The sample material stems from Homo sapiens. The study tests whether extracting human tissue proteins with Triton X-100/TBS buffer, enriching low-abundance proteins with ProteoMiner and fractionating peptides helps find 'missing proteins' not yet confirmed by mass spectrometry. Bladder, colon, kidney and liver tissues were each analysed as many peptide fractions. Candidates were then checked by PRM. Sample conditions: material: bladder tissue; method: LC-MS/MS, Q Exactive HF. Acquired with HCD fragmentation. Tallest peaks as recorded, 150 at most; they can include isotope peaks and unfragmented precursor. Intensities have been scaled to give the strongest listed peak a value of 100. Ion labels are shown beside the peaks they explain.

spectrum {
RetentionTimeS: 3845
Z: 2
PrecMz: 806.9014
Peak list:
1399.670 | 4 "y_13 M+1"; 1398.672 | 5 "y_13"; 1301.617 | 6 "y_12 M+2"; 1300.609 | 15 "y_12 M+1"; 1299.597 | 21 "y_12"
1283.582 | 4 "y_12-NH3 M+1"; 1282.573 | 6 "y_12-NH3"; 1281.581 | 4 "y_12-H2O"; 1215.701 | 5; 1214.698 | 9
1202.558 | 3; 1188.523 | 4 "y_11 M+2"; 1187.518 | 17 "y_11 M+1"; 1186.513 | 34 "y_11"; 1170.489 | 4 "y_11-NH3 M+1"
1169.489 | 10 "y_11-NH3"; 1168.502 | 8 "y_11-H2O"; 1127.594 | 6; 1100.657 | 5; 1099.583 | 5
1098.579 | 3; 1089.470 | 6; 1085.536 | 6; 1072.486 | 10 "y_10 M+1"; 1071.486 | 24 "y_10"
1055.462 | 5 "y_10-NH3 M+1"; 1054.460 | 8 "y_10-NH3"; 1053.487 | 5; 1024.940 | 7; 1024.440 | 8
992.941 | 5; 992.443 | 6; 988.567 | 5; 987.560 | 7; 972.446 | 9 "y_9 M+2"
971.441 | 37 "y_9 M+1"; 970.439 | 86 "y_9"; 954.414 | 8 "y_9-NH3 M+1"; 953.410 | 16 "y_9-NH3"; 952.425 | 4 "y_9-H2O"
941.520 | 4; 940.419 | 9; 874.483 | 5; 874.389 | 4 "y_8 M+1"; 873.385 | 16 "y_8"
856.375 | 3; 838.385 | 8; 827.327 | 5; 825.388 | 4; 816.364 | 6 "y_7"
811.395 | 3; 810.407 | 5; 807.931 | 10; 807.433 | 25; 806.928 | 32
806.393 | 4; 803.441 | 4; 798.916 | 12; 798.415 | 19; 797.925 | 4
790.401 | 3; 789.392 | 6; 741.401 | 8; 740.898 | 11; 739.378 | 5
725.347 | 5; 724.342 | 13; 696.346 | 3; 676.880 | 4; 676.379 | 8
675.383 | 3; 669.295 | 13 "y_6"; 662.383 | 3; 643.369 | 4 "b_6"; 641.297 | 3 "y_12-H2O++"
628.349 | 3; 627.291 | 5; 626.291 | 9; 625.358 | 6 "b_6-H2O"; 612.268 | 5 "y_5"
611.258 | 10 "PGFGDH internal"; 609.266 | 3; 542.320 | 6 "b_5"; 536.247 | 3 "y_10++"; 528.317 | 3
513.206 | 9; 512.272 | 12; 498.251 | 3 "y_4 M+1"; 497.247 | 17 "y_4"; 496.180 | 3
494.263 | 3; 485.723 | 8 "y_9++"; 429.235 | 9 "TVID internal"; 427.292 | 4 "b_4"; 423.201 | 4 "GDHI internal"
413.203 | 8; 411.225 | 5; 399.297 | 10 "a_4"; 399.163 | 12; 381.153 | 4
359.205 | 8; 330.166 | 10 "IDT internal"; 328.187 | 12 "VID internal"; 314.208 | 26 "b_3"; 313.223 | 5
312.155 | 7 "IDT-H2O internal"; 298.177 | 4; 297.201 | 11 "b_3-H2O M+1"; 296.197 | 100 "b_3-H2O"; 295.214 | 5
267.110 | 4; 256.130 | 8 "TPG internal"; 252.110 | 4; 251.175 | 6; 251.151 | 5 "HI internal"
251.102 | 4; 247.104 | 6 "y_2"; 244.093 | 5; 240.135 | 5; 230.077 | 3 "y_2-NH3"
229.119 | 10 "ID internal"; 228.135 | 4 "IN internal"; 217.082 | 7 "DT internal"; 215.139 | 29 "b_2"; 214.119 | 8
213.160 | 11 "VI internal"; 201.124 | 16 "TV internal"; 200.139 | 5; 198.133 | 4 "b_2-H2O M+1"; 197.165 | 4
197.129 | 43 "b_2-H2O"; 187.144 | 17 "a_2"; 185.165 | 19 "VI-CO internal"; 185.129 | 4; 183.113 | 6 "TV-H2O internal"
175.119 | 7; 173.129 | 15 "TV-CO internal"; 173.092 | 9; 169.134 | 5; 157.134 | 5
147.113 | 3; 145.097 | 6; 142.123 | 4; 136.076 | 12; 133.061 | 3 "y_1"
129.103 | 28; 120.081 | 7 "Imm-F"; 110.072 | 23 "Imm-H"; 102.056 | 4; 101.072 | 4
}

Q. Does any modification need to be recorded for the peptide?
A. No, none.

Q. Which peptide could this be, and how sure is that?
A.
#1 LTVIDTPGFGDHINN, very strong, 99%
Likely also present: KALSQFQAILNHEN [z=2] - b_2 200.139, b_3 313.223, y_3 399.163, y_4 513.206, b_5 528.317, y_5 626.291, b_6 675.383, y_6 739.378, b_7 803.441, y_7 810.407, b_8 874.483, b_9 987.560, y_9 1085.536, b_11 1214.698